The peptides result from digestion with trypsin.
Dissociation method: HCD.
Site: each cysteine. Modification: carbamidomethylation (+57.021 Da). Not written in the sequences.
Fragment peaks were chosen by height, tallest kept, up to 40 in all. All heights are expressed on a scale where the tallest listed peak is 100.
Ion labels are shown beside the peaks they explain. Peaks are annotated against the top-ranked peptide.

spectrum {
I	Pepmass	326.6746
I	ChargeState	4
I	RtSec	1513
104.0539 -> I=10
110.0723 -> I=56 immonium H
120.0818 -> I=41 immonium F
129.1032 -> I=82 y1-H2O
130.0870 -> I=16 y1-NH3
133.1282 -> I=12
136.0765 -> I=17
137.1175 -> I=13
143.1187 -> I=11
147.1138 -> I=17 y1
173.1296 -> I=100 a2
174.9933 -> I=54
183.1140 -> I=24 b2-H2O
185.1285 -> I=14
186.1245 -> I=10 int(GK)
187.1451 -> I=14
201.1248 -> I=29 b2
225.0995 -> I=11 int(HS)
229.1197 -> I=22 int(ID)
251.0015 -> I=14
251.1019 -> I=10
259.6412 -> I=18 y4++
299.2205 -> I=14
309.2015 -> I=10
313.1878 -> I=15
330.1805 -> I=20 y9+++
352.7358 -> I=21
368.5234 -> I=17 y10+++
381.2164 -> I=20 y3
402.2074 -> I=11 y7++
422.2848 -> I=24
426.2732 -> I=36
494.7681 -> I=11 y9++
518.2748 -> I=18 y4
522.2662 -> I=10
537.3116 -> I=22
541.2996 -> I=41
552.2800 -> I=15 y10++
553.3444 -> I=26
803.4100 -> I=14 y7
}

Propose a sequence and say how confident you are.
  SIDGKDAVHSFK, confident

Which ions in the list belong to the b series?
b2.

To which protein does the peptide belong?
Phospholipase DDHD1 (DDHD1, Q8NEL9), residues 332 to 343.

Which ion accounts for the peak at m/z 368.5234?
For m/z 368.5234, the assignment is y10+++: the last 10 residues (DGKDAVHSFK), charge 3+.

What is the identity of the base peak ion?
Peak at m/z 173.1296, assigned a2: the first 2 residues (SI), charge 1+, minus CO.